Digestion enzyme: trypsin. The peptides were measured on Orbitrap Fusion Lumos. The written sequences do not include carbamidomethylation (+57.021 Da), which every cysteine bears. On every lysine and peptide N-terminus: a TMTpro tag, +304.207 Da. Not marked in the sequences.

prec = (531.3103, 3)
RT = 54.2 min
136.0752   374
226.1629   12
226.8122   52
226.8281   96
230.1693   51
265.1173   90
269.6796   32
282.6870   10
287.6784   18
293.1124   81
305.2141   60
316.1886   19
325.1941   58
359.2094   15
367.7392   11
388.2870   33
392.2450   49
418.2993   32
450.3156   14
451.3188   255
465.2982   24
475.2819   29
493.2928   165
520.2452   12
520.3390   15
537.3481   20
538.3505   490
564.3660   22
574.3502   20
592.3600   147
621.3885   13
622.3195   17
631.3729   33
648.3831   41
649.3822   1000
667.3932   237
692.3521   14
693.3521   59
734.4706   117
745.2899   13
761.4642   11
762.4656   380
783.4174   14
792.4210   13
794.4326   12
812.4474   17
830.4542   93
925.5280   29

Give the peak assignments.
451.3188: y1 +K
226.1629: y1^2
538.3505: y2 +S
269.6796: y2^2
667.3932: y3 +E
830.4542: y4 +Y
392.2450: b1 +S
493.2928: b2 +T
592.3600: b3 +V
649.3822: b4 +G
762.4656: b5 +I
925.5280: b6 +Y
520.3390: y2-H2O
325.1941: y3-H2O^2
812.4474: y4-H2O
475.2819: b2-H2O
574.3502: b3-H2O
631.3729: b4-H2O
465.2982: a2
564.3660: a3
621.3885: a4
734.4706: a5
265.1173: int YE-CO
293.1124: int YE
136.0752: imm(Y)
305.2141: intact tag

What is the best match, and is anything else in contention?
STVGIYESK
Confidence: high, 99%
Not ruled out: none found